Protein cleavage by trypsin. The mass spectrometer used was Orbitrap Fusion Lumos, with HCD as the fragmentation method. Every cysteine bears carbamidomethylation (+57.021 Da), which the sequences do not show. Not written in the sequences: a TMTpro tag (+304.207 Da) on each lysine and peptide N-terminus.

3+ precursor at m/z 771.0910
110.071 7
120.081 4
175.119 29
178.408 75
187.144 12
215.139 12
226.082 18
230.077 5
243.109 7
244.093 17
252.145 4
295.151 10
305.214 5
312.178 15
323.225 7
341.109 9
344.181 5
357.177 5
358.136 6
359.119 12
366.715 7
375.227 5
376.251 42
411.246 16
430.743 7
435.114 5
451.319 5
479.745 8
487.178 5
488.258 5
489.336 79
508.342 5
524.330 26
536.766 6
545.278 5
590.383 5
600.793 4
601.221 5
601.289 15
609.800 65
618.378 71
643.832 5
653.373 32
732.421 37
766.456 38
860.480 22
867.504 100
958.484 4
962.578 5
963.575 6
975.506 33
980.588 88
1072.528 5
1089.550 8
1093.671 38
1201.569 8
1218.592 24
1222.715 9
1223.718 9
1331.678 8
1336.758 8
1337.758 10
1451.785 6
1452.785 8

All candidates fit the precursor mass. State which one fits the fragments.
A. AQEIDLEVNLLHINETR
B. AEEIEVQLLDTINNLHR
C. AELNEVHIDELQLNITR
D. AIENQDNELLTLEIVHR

Choice D (AIENQDNELLTLEIVHR). How many b and y ions match? 2 for A, 4 for B, 4 for C and 21 for D.

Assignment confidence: 0.99
Peak labels: 110.071 is imm H, 175.119 is y1, 187.144 is internal LT-CO, 215.139 is internal LT, 226.082 is internal EN-H2O, 230.077 is internal DN, 243.109 is internal NQ, 244.093 is internal EN, 295.151 is y2-NH3, 305.214 is tag ion, 312.178 is y2, 341.109 is internal DNE-H2O, 344.181 is internal TLE, 357.177 is internal IEN, 358.136 is internal NQD, 359.119 is internal DNE, 376.251 is b1, 411.246 is y3, 487.178 is internal ENQD, 489.336 is b2, 524.330 is y4, 590.383 is a3, 618.378 is b3, 653.373 is y5, 732.421 is b4, 766.456 is y6, 860.480 is b5, 867.504 is y7, 958.484 is b6-NH3, 962.578 is y8-H2O, 963.575 is y8-H2O iso1, 975.506 is b6, 980.588 is y8, 1072.528 is b7-NH3, 1089.550 is b7, 1093.671 is y9, 1201.569 is b8-NH3, 1218.592 is b8, 1222.715 is y10, 1223.718 is y10 iso1, 1331.678 is b9, 1336.758 is y11, 1337.758 is y11 iso1, 1451.785 is y12, 1452.785 is y12 iso1